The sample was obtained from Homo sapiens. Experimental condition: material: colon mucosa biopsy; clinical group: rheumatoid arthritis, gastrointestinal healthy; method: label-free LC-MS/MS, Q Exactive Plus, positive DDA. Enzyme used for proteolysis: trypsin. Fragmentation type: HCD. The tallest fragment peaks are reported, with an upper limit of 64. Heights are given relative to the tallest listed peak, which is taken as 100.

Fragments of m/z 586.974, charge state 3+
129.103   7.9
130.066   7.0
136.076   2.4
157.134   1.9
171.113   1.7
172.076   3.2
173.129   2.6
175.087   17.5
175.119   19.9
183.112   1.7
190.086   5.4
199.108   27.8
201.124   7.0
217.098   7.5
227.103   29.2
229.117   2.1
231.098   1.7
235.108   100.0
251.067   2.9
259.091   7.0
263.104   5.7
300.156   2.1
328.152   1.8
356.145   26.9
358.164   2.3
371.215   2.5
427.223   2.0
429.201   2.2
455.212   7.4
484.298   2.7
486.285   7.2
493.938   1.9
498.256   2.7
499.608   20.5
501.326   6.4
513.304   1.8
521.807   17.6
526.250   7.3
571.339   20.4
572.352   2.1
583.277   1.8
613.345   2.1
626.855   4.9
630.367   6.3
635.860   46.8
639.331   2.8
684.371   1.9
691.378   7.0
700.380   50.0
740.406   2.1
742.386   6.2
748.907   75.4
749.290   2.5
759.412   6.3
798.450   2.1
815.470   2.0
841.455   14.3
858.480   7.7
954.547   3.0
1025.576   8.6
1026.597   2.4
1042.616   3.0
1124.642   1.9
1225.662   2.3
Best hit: DFPEEVAIVEELGRR (confidence 99%)
Formula: C77H123N21O26 | Bond coverage: 11 of 14 | Protein's organism: Homo sapiens | Measured neutral mass: 1757.900 Da | Residues the ladder does not order: D1-F2, L12-R14
Assignments:
int VA	171.113
y1	175.119
int PE-CO	199.108
int EV-CO	201.124
int PE	227.103
int EV	229.117
int EE-CO	231.098
a2	235.108
int EE	259.091
b2	263.104
int EVA	300.156
int PEE	356.145
int EEV	358.164
y3-NH3	371.215
int EEVA	429.201
int PEEV	455.212
y4-NH3	484.298
y8++	486.285
y13+++	499.608
y4	501.326
y9++	521.807
int PEEVA	526.250
y10++	571.339
y5-NH3	613.345
y11-H2O++	626.855
y5	630.367
y11++	635.860
int PEEVAI	639.331
y12-H2O++	691.378
y12++	700.380
y6-NH3	742.386
y13++	748.907
y6	759.412
y7-NH3	841.455
y7	858.480
y8-NH3	954.547
y9-NH3	1025.576
y10-NH3	1124.642